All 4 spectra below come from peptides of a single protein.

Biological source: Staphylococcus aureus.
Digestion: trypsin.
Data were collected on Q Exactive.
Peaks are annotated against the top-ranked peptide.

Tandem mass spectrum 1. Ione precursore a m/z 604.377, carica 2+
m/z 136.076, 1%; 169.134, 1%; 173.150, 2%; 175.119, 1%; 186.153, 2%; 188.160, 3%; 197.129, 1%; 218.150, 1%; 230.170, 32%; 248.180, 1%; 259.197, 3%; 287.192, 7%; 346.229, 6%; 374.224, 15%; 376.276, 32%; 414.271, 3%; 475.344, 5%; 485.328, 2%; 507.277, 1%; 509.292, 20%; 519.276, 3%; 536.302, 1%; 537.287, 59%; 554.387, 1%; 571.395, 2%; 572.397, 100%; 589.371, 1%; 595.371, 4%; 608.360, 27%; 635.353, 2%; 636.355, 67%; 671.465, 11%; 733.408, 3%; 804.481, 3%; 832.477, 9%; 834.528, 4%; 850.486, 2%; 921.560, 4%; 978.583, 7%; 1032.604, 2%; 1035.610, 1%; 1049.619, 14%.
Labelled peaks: y3 (572.397); b4 (636.355); b3 (537.287); y1 (376.276); tag ion (230.170); a4 (608.360); a3 (509.292); b2 (374.224); y4 (671.465); b6 (832.477); b1 (287.192); a2 (346.229); y2 (475.344); y5 (834.528); y6 (921.560); precursor-H2O++ (595.371); a6 (804.481); b5 (733.408); a1 (259.197); b3-H2O (519.276); imm. Y (136.076); internal VP-CO (169.134); y3-H2O (554.387); internal VP (197.129)
Likeliest peptide: [TMT6plex]-GSYVPVK[TMT6plex] (almost certain, 99%)

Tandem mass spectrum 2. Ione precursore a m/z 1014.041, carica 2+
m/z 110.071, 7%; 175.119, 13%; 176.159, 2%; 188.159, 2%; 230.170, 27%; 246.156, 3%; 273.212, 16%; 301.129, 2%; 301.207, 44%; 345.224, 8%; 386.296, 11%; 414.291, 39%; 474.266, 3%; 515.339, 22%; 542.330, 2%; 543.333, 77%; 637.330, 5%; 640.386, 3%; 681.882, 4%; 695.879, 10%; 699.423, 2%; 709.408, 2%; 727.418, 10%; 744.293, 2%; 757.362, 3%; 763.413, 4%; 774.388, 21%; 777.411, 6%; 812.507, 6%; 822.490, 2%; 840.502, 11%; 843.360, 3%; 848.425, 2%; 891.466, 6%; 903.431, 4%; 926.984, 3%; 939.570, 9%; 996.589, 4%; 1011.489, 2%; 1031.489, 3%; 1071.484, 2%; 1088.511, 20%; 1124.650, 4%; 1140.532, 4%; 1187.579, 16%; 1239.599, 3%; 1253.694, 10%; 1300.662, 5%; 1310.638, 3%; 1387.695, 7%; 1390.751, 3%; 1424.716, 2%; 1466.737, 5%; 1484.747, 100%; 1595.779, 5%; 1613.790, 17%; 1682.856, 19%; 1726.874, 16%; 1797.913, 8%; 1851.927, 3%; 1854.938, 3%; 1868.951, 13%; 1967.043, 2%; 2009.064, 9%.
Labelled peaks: y13 (1484.747); b3 (543.333); b1 (301.207); b2 (414.291); tag ion (230.170); a3 (515.339); y6 (774.388); y9 (1088.511); b13 (1682.856); y14 (1613.790); y10 (1187.579); a1 (273.212); y15 (1726.874); y1 (175.119); a2 (386.296); b6 (840.502); b10 (1253.694); b11++ (695.879); b5 (727.418); b7 (939.570); y3 (345.224); imm. H (110.071); y12 (1387.695); a6 (812.507); b12++ (777.411); b14++ (891.466); y5 (637.330); y14-H2O (1595.779); y13-H2O (1466.737); y11 (1300.662); b8 (996.589); y7 (903.431); b9 (1124.650); y8 (1031.489); y4 (474.266); b15++ (926.984); y2 (246.156); b4 (640.386); b11 (1390.751); y6-NH3 (757.362); b6-H2O (822.490); b5-H2O (709.408); a5 (699.423); internal HY (301.129); y9-NH3 (1071.484)
Likeliest peptide: [TMT6plex]-ALEPSIVGQEHYEVAR (almost certain, 99%)

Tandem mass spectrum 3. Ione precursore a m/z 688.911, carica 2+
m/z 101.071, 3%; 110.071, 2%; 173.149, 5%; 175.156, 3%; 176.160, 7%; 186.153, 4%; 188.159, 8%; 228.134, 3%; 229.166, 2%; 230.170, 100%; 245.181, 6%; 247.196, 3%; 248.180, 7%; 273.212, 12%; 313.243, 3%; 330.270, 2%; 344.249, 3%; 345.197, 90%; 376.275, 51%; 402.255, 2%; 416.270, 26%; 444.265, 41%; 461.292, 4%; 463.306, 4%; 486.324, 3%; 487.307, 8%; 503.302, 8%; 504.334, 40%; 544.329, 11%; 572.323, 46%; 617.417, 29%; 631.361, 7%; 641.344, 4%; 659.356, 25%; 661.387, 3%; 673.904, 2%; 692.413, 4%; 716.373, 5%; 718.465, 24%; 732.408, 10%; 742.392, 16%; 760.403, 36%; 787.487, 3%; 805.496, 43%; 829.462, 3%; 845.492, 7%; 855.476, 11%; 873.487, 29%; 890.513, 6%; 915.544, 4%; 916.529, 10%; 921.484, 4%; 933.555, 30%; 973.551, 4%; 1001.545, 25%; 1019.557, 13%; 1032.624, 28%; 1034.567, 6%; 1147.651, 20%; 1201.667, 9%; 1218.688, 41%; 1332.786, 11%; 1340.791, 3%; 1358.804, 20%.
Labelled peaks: tag ion (230.170); b1 (345.197); y1 (376.275); b3 (572.323); y5 (805.496); b2 (444.265); y2 (504.334); b5 (760.403); y6 (933.555); y3 (617.417); b6 (873.487); y7 (1032.624); a2 (416.270); b7 (1001.545); b4 (659.356); y4 (718.465); b5-H2O (742.392); a3 (544.329); b6-H2O (855.476); y6-NH3 (916.529); a5 (732.408); y2-NH3 (487.307); a4 (631.361); a6 (845.492); a7 (973.551); y6-H2O (915.544); b4-H2O (641.344); y2-H2O (486.324); y5-H2O (787.487); internal VQ (228.134); imm. Q (101.071)
Likeliest peptide: [TMT6plex]-DVQSTLQK[TMT6plex] (almost certain, 99%)

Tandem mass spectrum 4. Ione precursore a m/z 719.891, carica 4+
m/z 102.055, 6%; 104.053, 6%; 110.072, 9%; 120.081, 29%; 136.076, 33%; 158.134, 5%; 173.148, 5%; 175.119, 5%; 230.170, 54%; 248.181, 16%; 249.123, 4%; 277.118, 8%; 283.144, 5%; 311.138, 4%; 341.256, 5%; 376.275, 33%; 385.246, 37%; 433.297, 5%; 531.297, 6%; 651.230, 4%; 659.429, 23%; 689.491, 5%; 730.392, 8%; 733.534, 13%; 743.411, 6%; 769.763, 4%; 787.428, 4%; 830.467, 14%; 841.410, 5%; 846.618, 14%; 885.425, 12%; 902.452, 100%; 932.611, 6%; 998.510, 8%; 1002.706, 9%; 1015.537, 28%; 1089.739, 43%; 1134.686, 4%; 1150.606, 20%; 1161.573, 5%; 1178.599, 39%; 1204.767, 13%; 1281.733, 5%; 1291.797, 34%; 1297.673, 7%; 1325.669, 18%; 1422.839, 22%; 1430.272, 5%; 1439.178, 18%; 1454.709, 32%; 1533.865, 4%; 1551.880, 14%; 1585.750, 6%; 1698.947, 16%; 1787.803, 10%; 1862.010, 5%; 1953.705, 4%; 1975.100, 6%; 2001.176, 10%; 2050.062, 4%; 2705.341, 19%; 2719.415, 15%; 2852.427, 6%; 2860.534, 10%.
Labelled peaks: b6 (902.452); tag ion (230.170); y6 (1089.739); b8 (1178.599); y8 (1291.797); y1 (376.275); imm. Y (136.076); b10 (1454.709); imm. F (120.081); b7 (1015.537); y9 (1422.839); a8 (1150.606); b9 (1325.669); y11 (1698.947); y10 (1551.880); y3 (846.618); y7 (1204.767); y2 (733.534); b6-NH3 (885.425); b13 (1787.803); y5 (1002.706); internal FE (277.118); b7-NH3 (998.510); a9 (1297.673); b11 (1585.750); imm. E (102.055); y13 (1975.100); imm. M (104.053); y12 (1862.010); b8-NH3 (1161.573); internal YF-CO (283.144); internal YF (311.138); internal FE-CO (249.123); b5 (787.428); y10-H2O (1533.865)
Likeliest peptide: [TMT6plex]-TREGNDLYFEMSDSGVIK[TMT6plex]K[TMT6plex] (almost certain, 99%)

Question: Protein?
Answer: ATP synthase subunit beta (atpD, P63679).

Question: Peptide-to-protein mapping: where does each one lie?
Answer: TREGNDLYFEMSDSGVIKK (189-207), ALEPSIVGQEHYEVAR (350-365), DVQSTLQK (366-373), GSYVPVK (422-428).

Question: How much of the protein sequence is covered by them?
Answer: Of the 470 residues in the protein, the peptides cover 50, or 11%.